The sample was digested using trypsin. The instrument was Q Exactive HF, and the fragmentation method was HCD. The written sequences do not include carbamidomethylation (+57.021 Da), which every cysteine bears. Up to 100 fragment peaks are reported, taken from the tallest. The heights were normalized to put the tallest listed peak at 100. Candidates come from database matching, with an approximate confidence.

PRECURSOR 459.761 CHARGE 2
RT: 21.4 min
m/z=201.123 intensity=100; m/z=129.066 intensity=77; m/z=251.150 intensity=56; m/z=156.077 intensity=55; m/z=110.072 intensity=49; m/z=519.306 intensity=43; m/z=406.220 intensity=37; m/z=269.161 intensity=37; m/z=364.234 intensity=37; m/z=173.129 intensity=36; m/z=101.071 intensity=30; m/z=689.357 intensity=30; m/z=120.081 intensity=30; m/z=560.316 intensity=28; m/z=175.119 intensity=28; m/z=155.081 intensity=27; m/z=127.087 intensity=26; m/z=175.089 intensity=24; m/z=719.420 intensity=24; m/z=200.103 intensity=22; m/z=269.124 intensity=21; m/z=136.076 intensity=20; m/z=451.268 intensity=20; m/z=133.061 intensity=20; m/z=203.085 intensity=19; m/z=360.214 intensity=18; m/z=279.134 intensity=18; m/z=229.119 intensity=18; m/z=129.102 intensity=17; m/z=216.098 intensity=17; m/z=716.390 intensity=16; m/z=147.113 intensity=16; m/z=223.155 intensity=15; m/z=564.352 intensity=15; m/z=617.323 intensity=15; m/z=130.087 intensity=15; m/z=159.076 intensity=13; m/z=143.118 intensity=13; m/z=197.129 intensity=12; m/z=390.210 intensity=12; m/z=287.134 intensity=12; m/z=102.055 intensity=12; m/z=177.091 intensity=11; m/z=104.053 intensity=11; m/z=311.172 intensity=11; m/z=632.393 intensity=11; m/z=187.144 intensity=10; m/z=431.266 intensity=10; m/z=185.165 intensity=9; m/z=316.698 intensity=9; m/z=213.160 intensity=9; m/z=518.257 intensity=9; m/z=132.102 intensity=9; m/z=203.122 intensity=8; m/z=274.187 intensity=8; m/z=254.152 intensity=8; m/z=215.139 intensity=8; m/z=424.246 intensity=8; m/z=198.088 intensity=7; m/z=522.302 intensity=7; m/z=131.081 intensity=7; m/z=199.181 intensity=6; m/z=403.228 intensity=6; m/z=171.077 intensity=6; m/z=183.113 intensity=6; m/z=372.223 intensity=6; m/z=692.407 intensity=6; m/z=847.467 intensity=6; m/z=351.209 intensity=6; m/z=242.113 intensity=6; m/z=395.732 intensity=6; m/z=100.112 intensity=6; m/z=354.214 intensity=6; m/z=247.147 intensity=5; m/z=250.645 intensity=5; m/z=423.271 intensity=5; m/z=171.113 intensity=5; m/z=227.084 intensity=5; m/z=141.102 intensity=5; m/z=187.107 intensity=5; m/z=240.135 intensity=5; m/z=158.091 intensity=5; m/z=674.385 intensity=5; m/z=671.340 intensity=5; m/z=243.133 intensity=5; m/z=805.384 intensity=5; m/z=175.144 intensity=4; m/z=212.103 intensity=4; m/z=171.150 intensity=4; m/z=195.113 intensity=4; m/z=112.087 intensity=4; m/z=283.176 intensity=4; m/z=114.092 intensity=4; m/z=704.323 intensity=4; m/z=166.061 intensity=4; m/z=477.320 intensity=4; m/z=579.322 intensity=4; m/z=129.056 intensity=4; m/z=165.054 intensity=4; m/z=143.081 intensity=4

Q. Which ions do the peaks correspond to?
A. 156.08 -> y1 | 269.16 -> y2 | 406.22 -> y3 | 519.31 -> y4 | 632.39 -> y5 | 316.70 -> y5^2 | 719.42 -> y6 | 360.21 -> y6^2 | 395.73 -> y7^2 | 424.25 -> y8^2 | 129.07 -> b2 | 200.10 -> b3 | 287.13 -> b4 | 251.15 -> y2-18 | 351.21 -> y6-18^2 | 269.12 -> b4-18 | 101.07 -> a2 | 198.09 -> internal-GAS-18 | 216.10 -> internal-GAS | 364.23 -> internal-IIH | 451.27 -> internal-SIIH | 477.32 -> internal-IIHL | 110.07 -> imm(H)

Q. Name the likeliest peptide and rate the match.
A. AGASIIHLH
P(correct): 0.99
Not ruled out: n/a